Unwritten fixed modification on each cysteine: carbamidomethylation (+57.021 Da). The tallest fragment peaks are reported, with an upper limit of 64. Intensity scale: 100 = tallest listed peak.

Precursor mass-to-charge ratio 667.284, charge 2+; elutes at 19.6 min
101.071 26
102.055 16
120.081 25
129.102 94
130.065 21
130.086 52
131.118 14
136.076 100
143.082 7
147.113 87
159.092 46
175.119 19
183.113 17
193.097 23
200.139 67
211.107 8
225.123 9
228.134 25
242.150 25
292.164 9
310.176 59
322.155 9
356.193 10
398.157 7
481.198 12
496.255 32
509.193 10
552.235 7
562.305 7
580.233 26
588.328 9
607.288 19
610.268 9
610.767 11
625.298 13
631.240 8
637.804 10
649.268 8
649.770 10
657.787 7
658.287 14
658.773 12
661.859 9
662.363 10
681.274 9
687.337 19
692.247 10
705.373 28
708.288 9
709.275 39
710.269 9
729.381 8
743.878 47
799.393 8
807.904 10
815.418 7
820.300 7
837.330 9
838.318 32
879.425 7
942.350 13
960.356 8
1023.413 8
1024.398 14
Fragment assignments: 147.113 y1+, 310.176 y2+, 496.255 y3+, 625.298 y4+, 610.268 y9++, 228.134 b2+, 356.193 b3+, 509.193 b4+, 580.233 b5+, 709.275 b6+, 838.318 b7+, 1024.398 b8+, 129.102 y1-H2O+, 130.086 y1-NH3+, 292.164 y2-H2O+, 607.288 y4-H2O+, 211.107 b2-NH3+, 692.247 b6-NH3+, 820.300 b7-H2O+, 200.139 a2+, 481.198 a4+, 552.235 a5+, 681.274 a6+, 658.287 precursor-H2O++, 658.773 precursor-NH3++, 242.150 int. LQ, 101.071 immonium Q, 102.055 immonium E, 136.076 immonium Y, 159.092 immonium W, 610.767 y9++ isotope
Sequence: NLQEAEEWYK and an aluminium ion in place of three protons (+23.958 Da), position not fixed by the fragments
Probability correct: 90%
Other candidates: n/a
Observed mass: 1332.553 Da

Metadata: The sample under study is from Homo sapiens. Experimental condition: material: cell-derived xenograft tumor; extract: HA-agarose immunoprecipitate, tryptic digest. The protein sample was treated with trypsin for digestion. Spectra from Q Exactive HF, fragmentation method HCD.